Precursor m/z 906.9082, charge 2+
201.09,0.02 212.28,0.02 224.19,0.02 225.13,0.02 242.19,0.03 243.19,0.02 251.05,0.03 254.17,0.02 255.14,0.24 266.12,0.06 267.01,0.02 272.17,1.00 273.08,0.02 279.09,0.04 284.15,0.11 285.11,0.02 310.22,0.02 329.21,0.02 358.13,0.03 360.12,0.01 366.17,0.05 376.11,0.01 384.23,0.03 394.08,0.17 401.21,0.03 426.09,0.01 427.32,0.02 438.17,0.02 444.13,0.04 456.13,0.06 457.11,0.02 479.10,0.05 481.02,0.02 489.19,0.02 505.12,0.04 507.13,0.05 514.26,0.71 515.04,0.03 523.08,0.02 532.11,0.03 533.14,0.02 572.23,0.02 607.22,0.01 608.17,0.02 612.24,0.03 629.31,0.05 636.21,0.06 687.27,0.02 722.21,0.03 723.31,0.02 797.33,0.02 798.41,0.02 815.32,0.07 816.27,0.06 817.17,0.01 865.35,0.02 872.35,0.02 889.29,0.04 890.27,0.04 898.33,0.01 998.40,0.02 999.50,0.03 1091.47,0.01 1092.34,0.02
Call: KLSDYDFEPFDGDHK [90%]
Mods: none | Chemical formula: C82H113N19O28 | Monoisotopic mass: 1811.8002 Da | Intensity explained: 12% | Bond coverage: 7 of 14 | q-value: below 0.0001 | Protein match: Uncharacterized protein YjcH (yjcH, O31630) | Residues: 210-224 | Organism: Bacillus subtilis | Precursor neutral mass: 1811.802 Da
Peak annotations: 224.19 -> b2-H2O, 242.19 -> b2, 266.12 -> y2-H2O, 284.15 -> y2, 329.21 -> b3, 444.13 -> b4, 456.13 -> y4, 457.11 -> y4 13C, 722.21 -> b6, 797.33 -> y7-H2O, 815.32 -> y7

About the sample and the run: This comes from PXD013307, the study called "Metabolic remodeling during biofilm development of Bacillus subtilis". Organism of origin: Bacillus subtilis subsp. subtilis NCIB 3610 = ATCC 6051 = DSM 10. Conditions of this sample: strain: NCIB 3610; material: pellicle biofilm cells; time: 32 h. Proteins were digested with trypsin. Peptides were fragmented with HCD. Fragments were measured at unit resolution, so match them within 0.5 m/z.